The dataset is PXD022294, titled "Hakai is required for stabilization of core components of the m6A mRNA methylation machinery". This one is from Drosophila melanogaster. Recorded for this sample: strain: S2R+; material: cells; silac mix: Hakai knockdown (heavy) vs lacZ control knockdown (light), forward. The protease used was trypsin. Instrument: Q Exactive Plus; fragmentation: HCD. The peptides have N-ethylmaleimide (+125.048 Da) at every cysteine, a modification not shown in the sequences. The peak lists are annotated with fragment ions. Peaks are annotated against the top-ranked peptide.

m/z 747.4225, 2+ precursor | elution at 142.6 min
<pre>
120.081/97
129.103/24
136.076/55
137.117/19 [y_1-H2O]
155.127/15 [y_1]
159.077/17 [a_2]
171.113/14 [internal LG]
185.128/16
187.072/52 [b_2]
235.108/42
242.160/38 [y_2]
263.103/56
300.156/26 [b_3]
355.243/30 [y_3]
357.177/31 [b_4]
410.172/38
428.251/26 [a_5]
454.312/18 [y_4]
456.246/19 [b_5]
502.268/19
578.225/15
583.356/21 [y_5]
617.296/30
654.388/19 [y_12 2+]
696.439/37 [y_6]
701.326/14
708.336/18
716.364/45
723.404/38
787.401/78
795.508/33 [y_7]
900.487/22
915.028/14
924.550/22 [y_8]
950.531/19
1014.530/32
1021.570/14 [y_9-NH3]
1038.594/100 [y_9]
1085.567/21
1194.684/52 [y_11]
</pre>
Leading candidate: GELGVNEVLEVISK[Label:13C(6)15N(2)] (99%)
Elemental formula: C59[13C]6H112N14[15N]2O23; Calculated monoisotopic mass: 1492.8228 Da; Share of listed intensity explained: 46%; Bond coverage: 12 of 13; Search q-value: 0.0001; Source protein: Dymeclin (CG8230, Q7KNA0); Order taken from the database: G1-E2